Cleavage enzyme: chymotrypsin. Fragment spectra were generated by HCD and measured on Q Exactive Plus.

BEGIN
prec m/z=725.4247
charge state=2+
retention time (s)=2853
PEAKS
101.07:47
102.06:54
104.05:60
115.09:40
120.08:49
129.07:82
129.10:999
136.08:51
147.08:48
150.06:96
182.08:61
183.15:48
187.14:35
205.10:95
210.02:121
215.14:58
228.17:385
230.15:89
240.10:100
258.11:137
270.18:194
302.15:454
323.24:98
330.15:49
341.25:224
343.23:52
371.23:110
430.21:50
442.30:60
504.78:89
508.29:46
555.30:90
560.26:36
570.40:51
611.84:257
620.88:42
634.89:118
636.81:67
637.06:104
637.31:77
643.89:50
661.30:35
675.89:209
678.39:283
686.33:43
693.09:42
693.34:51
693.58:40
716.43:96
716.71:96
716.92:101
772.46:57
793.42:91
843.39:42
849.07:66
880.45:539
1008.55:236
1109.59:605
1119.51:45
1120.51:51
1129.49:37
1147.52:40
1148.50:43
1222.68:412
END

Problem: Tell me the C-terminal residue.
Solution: Residue: tyrosine (Y).

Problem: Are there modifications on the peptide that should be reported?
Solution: None to report.

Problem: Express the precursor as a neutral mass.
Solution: Take the m/z, subtract 1.00728, multiply what remains by 2, and you get 1448.835 Da.

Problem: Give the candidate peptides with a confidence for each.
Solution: VKITKSDGIRGLY (very high, 99%)

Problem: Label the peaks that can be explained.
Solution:
| m/z | ion |
|---|---|
| 136.08 | imm(Y) |
| 182.08 | y1 |
| 187.14 | int IT-CO |
| 215.14 | int IT |
| 228.17 | b2 |
| 230.15 | int TK |
| 323.24 | b3-H2O |
| 341.25 | b3 |
| 343.23 | int KIT |
| 442.30 | b4 |
| 504.78 | y9²⁺ |
| 508.29 | y4 |
| 555.30 | y10²⁺ |
| 570.40 | b5 |
| 611.84 | y11²⁺ |
| 634.89 | b12²⁺ |
| 675.89 | y12²⁺ |
| 678.39 | y6 |
| 772.46 | b7 |
| 793.42 | y7 |
| 880.45 | y8 |
| 1008.55 | y9 |
| 1109.59 | y10 |
| 1222.68 | y11 |

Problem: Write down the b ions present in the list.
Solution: b2, b3, b4, b5, b7 and b12.

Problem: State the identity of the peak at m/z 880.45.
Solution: Ion: y8. m/z: 880.45. Corresponds to the last 8 residues (SDGIRGLY), charge 1+.